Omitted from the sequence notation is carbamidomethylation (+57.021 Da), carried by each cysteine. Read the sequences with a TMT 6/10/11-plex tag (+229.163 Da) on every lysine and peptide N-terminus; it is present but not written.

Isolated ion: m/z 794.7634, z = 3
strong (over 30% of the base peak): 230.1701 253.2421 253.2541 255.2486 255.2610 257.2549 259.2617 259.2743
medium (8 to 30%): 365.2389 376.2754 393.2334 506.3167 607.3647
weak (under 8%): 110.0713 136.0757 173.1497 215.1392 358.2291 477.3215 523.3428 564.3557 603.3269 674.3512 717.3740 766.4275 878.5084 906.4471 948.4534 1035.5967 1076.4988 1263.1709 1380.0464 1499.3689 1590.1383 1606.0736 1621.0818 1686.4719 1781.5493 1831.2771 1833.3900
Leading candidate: QTSGNTEETITIGGSLSTK
How sure: 90%
Competing matches: nothing close
Elemental formula: C94[13C]8H174N24[15N]2O38; Monoisotopic mass: 2381.2691 Da; Backbone bonds with an ion: 8 of 18; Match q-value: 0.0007; From protein: Hemicentin (MGAL_10B047027, A0A8B6FU41); Position in protein: 2088-2106; Protein's organism: Mytilus galloprovincialis; Neutral mass: 2381.268 Da; Order not fixed by the main ion series: T2-G4, T6-E8, T9-I12, G13-L16
Annotation: intact tag (230.1701), y1 (376.2754), y7 (878.5084), b1 (358.2291), b5 (717.3740), y3 (564.3557), b8 (1076.4988), b4 (603.3269), y2 (477.3215)

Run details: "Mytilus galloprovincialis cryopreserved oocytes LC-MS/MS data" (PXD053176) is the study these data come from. The sample was obtained from Mytilus galloprovincialis. The sample was digested using trypsin. Data were collected on LTQ Orbitrap Elite.